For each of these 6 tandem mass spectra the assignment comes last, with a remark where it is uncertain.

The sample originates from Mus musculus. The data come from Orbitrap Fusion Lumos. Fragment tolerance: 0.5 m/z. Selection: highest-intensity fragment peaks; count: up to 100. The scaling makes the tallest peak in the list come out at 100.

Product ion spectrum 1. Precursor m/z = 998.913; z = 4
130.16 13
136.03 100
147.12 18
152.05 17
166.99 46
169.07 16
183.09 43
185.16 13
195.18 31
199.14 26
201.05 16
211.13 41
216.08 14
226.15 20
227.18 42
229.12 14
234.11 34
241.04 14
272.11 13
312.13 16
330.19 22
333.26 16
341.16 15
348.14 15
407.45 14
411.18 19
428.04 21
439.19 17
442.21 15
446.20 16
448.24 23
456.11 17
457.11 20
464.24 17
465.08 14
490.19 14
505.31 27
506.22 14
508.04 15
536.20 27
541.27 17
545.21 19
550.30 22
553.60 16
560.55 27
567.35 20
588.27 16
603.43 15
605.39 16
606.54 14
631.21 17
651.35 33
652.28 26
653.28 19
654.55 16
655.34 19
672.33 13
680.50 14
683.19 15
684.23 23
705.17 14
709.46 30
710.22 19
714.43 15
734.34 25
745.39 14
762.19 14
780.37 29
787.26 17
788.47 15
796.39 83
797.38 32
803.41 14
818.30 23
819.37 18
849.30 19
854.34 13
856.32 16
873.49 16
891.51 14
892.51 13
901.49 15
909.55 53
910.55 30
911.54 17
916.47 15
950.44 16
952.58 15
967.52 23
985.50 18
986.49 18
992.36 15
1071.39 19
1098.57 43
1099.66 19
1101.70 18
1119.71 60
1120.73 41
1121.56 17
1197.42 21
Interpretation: LPQS(+79.97)GSQSSMIPS(+79.97)PPEDDEEEDNDEPLLSGFGDVSK - very low, 35% or LPQSGSQSS(+79.97)MIPS(+79.97)PPEDDEEEDNDEPLLSGFGDVSK - very low, 20% or LPQSGSQS(+79.97)SMIPS(+79.97)PPEDDEEEDNDEPLLSGFGDVSK - very low, 15% or LPQSGS(+79.97)QSSMIPS(+79.97)PPEDDEEEDNDEPLLSGFGDVSK - very low, 15%
Localization is not certain.
Observed mass: 3991.623 Da
Fragment matches (best match): 147.12 -> y1 | 183.09 -> a2 | 211.13 -> b2 | 234.11 -> y2 | 333.26 -> y3 | 448.24 -> y4 | 505.31 -> y5 | 545.21 -> b5-18 | 709.46 -> y7 | 796.39 -> y8 | 797.38 -> y8 iso1 | 891.51 -> y9-18 | 909.55 -> y9 | 910.55 -> y9 iso1 | 985.50 -> b10-98 | 1098.57 -> b11-98 | 1099.66 -> b11-98 iso1 | 1119.71 -> y11 | 1120.73 -> y11 iso1

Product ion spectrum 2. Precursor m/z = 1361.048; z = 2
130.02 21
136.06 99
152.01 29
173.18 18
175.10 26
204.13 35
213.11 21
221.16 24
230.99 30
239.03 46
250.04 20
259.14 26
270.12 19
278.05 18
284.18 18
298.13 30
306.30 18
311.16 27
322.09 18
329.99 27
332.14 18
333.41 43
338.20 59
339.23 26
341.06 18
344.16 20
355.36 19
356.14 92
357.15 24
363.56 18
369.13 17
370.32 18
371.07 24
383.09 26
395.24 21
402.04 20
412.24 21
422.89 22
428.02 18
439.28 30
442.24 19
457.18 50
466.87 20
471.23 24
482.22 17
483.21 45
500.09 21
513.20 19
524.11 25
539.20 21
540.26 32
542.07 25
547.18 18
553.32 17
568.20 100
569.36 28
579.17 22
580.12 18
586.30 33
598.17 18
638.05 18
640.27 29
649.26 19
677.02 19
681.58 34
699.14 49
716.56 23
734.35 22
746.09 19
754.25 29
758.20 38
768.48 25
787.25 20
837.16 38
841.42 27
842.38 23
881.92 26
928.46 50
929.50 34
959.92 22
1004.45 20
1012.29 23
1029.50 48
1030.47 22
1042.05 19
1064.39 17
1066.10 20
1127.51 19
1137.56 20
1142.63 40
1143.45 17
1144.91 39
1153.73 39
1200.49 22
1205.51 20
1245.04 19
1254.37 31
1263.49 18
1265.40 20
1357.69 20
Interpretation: unknown
Observed mass: 2720.081 Da

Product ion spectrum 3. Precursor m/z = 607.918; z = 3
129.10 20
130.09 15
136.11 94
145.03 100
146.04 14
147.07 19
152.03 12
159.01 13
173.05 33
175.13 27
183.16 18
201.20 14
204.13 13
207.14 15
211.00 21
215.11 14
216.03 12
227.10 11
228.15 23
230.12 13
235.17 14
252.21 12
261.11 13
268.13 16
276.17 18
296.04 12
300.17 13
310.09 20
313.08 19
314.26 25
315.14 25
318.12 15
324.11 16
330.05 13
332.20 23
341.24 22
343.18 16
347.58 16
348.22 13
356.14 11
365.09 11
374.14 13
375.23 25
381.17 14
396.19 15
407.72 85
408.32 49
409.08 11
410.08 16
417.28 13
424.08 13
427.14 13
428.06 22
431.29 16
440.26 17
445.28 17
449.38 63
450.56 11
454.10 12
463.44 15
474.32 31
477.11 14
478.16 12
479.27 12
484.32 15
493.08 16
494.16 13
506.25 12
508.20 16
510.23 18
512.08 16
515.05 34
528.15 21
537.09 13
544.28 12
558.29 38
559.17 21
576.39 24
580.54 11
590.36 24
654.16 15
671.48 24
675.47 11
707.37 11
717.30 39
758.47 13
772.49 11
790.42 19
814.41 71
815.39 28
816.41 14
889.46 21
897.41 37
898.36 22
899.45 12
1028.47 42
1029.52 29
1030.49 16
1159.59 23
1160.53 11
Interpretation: TAGTSFMMT(+79.97)PY(+79.97)VVTR - high, 95%
Matched intensity: 31%; Observed mass: 1820.732 Da
Fragment matches: 145.03 -> a2 | 173.05 -> b2 | 175.13 -> y1 | 230.12 -> b3 | 276.17 -> y2 | 375.23 -> y3 | 407.72 -> y6(2+) | 449.38 -> y7-98(2+) | 474.32 -> y4 | 717.30 -> y5 | 814.41 -> y6 | 815.39 -> y6 iso1 | 897.41 -> y7-98 | 898.36 -> y7-98 iso1 | 1028.47 -> y8-98 | 1029.52 -> y8-98 iso1

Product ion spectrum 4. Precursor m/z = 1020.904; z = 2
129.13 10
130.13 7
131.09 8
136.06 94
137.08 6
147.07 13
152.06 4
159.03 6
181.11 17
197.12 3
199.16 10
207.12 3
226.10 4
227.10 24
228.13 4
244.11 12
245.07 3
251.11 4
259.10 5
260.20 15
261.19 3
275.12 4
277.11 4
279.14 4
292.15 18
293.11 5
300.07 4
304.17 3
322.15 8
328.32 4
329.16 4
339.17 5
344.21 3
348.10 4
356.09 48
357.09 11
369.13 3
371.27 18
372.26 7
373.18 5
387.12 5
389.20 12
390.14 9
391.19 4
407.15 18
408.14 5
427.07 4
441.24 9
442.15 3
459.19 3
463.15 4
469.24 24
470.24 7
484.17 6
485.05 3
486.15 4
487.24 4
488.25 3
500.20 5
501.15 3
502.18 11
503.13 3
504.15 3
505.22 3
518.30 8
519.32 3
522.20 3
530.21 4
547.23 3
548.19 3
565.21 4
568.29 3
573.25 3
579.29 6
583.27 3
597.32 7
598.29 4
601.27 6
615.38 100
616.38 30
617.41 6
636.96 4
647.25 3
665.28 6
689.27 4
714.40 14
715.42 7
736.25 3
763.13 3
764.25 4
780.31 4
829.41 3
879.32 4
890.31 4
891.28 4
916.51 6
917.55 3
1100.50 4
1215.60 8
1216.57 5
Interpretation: SAYQDYDS(+79.97)DSDVPEELK - high, 90% or SAYQDYDSDS(+79.97)DVPEELK - very low, 5%
Localization is not certain.
Matched intensity: 46%; Observed mass: 2039.793 Da
Fragment matches (best match): 129.13 -> y1-18 | 131.09 -> a2 | 136.06 -> imm. Y | 147.07 -> y1 | 159.03 -> b2 | 260.20 -> y2 | 304.17 -> b3-18 | 322.15 -> b3 | 371.27 -> y3-18 | 389.20 -> y3 | 518.30 -> y4 | 519.32 -> y4 iso1 | 547.23 -> b5-18 | 565.21 -> b5 | 597.32 -> y5-18 | 615.38 -> y5 | 616.38 -> y5 iso1 | 714.40 -> y6 | 715.42 -> y6 iso1 | 829.41 -> y7 | 916.51 -> y8 | 917.55 -> y8 iso1 | 1100.50 -> y10-98 | 1215.60 -> y11-98 | 1216.57 -> y11-98 iso1

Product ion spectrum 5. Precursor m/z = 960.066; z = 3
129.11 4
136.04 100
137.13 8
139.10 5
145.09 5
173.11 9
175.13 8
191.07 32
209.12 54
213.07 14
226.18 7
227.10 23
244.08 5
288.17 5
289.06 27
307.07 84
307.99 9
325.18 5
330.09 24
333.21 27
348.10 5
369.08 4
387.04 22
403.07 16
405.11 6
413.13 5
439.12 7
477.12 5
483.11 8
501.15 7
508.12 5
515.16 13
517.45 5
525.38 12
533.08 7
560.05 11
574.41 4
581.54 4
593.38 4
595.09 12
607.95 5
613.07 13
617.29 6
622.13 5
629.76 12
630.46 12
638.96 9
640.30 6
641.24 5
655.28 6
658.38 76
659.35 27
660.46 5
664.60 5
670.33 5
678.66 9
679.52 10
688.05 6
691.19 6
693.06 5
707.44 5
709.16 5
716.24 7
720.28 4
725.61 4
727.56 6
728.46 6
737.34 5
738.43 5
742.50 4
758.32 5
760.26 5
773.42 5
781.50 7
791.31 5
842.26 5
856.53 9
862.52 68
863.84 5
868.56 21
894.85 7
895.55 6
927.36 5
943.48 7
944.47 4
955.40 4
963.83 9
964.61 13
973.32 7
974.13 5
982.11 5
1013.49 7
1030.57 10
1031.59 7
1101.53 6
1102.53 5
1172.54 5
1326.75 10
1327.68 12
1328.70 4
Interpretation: TAAPS(+79.97)PDRRDS(+79.97)AS(+79.97)PGAASGLDPLDSAR - high, 95%
Matched intensity: 24%; Observed mass: 2877.176 Da
Fragment matches: 145.09 -> a2 | 173.11 -> b2 | 175.13 -> y1 | 226.18 -> b3-18 | 244.08 -> b3 | 330.09 -> y6(2+) | 333.21 -> y3 | 508.12 -> b5 | 525.38 -> b10-98(2+) | 658.38 -> y6 | 659.35 -> y6 iso1 | 720.28 -> b7 | 773.42 -> y7 | 868.56 -> y8-18 | 943.48 -> y9 | 944.47 -> y9 iso1 | 1030.57 -> y10 | 1031.59 -> y10 iso1 | 1101.53 -> y11 | 1172.54 -> y12 | 1326.75 -> y14

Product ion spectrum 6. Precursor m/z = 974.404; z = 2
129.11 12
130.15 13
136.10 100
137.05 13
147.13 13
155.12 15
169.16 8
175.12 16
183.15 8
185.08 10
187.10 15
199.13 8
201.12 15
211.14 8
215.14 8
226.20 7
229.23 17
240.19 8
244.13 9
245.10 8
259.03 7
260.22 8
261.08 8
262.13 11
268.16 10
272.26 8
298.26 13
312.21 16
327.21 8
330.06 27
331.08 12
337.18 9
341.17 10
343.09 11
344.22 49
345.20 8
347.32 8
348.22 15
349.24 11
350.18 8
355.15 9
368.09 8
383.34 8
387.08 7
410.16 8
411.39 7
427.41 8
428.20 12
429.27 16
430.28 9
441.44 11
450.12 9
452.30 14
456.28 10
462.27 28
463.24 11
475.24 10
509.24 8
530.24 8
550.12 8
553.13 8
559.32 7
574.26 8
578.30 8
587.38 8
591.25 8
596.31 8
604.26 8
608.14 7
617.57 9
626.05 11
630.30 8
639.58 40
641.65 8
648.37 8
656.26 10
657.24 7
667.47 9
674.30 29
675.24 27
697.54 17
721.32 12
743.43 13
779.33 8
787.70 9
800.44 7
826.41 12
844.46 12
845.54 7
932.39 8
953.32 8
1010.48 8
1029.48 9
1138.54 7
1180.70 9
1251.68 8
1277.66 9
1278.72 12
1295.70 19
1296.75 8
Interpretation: IDDIPGLS(+79.97)DTS(+79.97)PDLSSR - moderate, 70% or IDDIPGLS(+79.97)DT(+79.97)SPDLSSR - very low, 15% or IDDIPGLSDT(+79.97)S(+79.97)PDLSSR - very low, 10%
Localization is not certain.
Observed mass: 1946.793 Da
Fragment matches (best match): 175.12 -> y1 | 201.12 -> a2 | 211.14 -> b2-18 | 229.23 -> b2 | 244.13 -> y2-18 | 262.13 -> y2 | 344.22 -> b3 | 429.27 -> a4 | 462.27 -> y4 | 463.24 -> y4 iso1 | 559.32 -> y5-18 | 656.26 -> y6-18 | 674.30 -> y6 | 743.43 -> y7-98 | 844.46 -> y8-98 | 845.54 -> y8-98 iso1